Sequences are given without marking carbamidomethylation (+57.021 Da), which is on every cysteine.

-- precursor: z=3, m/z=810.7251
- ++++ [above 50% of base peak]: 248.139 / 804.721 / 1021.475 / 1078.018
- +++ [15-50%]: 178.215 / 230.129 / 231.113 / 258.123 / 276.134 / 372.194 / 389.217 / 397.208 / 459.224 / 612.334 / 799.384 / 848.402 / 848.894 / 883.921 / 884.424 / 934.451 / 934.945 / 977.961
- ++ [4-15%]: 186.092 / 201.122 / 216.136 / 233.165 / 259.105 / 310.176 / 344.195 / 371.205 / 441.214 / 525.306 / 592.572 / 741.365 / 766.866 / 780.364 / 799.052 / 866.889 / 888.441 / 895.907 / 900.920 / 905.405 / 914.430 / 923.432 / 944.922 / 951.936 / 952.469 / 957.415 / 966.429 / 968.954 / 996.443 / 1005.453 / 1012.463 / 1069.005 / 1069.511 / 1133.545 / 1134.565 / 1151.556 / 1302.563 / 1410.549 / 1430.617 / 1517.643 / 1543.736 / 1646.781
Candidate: QFISSTAYNREGSTFESKSYK, probability 0.99
PTMs: none
Calculated mass: 2429.1499 Da
Intensity explained: 71%
Bonds covered: 15 of 20
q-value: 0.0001
Order not shown by the fragments: R10-E11, G12-T14, F15-E16, Y20-K21
Fragment assignments: 1021.475 y18++; 1078.018 y19++; 804.721 p-H2O+++; 248.139 a2; 977.961 y17++; 258.123 b2-H2O; 934.945 y16++ iso1; 276.134 b2; 884.424 y15++ iso1; 397.208 y3; 934.451 y16++; 848.402 y14++; 883.921 y15++; 459.224 b4-NH3; 372.194 b3-NH3; 612.334 y5; 389.217 b3; 1069.511 y19-NH3++; 310.176 y2; 371.205 b3-H2O; 201.122 int IS; 1012.463 b9; 216.136 int SK; 968.954 y17-H2O++; 1069.005 y19-H2O++; 1133.545 y10; 1151.556 y20++; 900.920 b16-H2O++; 525.306 y4; 944.922 b17-NH3++; 259.105 b2-NH3; 888.441 y7; 766.866 y13++

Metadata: Sample origin: Macaca mulatta. Sample details: material: depleted plasma; health: cortical injury of primary motor cortex; time: 14 days after injury (before second infusion). Protease: trypsin. These are HCD spectra acquired on Orbitrap Fusion Lumos.